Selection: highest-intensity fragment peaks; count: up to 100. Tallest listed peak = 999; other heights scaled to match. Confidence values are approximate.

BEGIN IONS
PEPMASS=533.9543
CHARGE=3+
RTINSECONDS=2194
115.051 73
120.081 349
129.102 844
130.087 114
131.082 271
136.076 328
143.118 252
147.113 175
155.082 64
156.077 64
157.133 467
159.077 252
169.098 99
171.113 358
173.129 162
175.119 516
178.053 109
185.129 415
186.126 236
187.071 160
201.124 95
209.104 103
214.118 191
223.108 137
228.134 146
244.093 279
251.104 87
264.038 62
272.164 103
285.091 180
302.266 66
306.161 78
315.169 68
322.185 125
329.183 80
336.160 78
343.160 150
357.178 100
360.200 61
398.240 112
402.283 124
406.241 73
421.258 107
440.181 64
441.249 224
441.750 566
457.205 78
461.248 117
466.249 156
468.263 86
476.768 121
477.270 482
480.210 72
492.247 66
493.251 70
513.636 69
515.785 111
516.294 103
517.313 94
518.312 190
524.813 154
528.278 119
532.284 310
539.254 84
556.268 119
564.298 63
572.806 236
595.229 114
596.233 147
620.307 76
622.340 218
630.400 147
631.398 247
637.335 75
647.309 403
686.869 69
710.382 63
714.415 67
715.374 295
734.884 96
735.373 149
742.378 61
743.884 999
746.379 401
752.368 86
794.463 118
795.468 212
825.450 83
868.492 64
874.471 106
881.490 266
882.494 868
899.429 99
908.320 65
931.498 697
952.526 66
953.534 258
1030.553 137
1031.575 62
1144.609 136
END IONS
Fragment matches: 175.119: y1 +R; 360.200: y3 +AN; 461.248: y4 +T; 532.284: y5 +A; 647.309: y6 +D; 746.379: y7 +V; 874.471: y8 +K; 931.498: y9 +G; 466.249: y9^2; 1030.553: y10 +V; 515.785: y10^2; 1144.609: y11 +N; 572.806: y11^2; 622.340: y12^2 +V; 686.869: y13^2 +E; 715.374: y14^2 +G; 743.884: y15^2 +G; 171.113: b2 +LG; 228.134: b3 +G; 357.178: b4 +E; 953.534: b10; 477.270: b10^2; 564.298: y11-17^2; 734.884: y15-18^2; 735.373: y15-17^2; 468.263: b10-18^2; 143.118: a2; 329.183: a4; 528.278: prec-17^3; 244.093: internal GGE; 343.160: internal EVN
Assignment: LGGEVNVGKVDATANR (almost certain)
Modified residues: none
Calculated monoisotopic mass: 1598.8376 Da
Error: +2.1 ppm
Matched intensity: 41%
Backbone bonds with an ion: 14 of 15
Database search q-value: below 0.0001
Taxon: Ectocarpus siliculosus
Measured neutral mass: 1598.841 Da

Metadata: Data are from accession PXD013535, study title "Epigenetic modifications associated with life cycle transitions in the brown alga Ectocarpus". Biological source: Ectocarpus siliculosus. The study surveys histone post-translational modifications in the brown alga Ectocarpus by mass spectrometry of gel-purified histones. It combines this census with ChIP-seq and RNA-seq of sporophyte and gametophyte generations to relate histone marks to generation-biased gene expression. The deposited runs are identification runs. Sample details: strain: Ec32; material: histones from isolated nuclei; extract: acid-extracted histones, SDS-PAGE gel band, protease digest. The proteins had been digested by trypsin. The spectra come from Q Exactive HF-X, and fragmentation was by HCD.